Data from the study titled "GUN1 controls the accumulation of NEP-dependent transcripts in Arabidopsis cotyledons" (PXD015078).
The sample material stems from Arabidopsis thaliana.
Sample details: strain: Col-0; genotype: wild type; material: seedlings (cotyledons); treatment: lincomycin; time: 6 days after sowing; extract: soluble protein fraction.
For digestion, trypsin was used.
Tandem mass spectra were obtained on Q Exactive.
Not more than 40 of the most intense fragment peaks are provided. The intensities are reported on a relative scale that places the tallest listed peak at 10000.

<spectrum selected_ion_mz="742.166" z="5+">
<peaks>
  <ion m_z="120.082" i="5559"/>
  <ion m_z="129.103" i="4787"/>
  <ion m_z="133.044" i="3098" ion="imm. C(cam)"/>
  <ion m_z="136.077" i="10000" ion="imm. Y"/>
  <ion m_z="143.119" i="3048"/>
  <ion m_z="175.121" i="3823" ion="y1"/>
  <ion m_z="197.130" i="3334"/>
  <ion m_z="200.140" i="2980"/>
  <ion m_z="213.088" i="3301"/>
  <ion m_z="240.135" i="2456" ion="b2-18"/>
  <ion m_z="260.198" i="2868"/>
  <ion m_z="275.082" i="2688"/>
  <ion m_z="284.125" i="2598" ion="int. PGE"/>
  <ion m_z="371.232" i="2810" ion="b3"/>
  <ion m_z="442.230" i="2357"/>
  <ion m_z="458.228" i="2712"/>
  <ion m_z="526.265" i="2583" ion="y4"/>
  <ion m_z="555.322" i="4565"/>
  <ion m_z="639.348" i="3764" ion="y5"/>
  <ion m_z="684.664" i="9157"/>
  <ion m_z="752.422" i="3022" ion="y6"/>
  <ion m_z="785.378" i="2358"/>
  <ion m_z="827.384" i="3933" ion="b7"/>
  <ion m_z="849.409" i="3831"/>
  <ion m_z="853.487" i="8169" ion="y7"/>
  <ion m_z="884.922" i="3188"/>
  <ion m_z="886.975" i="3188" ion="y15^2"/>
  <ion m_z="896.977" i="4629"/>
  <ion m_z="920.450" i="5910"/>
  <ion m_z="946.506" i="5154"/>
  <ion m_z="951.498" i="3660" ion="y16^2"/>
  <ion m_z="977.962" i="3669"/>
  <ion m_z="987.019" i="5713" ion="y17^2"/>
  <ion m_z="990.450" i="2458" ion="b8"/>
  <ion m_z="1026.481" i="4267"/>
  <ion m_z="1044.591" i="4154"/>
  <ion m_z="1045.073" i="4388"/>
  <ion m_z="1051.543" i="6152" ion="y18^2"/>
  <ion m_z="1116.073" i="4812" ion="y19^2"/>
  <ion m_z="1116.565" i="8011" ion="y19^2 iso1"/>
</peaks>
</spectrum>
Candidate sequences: {"EKIPDEDYVC(cam)NLEEAEMVRPGEHITILTYSR": "90%"}
Molecular formula: C160H252N42O55S2 | Cleavages seen: 13 of 30 | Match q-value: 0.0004 | Protein match: Pyruvate dehydrogenase E1 component subunit beta-2, chloroplastic (PDH-E1 BETA, Q9C6Z3) | Protein positions: 263-293